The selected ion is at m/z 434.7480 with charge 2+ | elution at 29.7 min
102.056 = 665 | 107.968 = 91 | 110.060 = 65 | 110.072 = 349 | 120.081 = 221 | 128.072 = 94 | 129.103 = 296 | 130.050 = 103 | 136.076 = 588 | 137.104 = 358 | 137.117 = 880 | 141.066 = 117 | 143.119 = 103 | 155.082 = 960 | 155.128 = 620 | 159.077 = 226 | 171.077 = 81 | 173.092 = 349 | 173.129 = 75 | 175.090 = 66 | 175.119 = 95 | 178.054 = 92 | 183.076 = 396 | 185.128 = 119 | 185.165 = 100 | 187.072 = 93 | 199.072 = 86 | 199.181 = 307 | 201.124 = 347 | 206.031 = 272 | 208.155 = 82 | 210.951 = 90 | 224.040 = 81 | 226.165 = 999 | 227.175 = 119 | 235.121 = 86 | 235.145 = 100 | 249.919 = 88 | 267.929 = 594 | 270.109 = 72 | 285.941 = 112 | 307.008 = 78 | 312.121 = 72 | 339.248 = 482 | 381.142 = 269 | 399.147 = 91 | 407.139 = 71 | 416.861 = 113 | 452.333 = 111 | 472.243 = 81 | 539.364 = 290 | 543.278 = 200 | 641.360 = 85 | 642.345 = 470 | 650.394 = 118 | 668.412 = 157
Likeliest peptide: EAESLIAK[Label:13C(6)15N(2)] (confidence 0.99)
Modifications: a heavy SILAC label on K8
Calculated monoisotopic mass: 867.4793 Da
Precursor error: +2.5 ppm
Bond coverage: 6 of 7
Protein: T-complex protein 1 subunit beta (CCT2, P78371)
Neutral mass: 867.481 Da
Order not fixed by the main ion series: E1-A2
Peaks accounted for:
y1: 155.128
y2: 226.165
y3: 339.248
y4: 452.333
y5: 539.364
y6: 668.412
y1-H2O: 137.117
y2-H2O: 208.155
y6-H2O: 650.394
b2-H2O: 183.076
b3-H2O: 312.121
b4-H2O: 399.147
a1: 102.056
a2: 173.092

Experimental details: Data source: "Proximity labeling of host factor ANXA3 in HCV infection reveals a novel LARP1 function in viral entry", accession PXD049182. Recorded for this sample: organism: Homo sapiens; hepatitis C virus; strain: Huh7.5; material: cell lysate streptavidin pull-down; extract: biotinylated proteins, streptavidin enrichment, in-gel trypsin digest. The peptides result from digestion with trypsin. Instrument used: Q Exactive. Fragmentation used: HCD.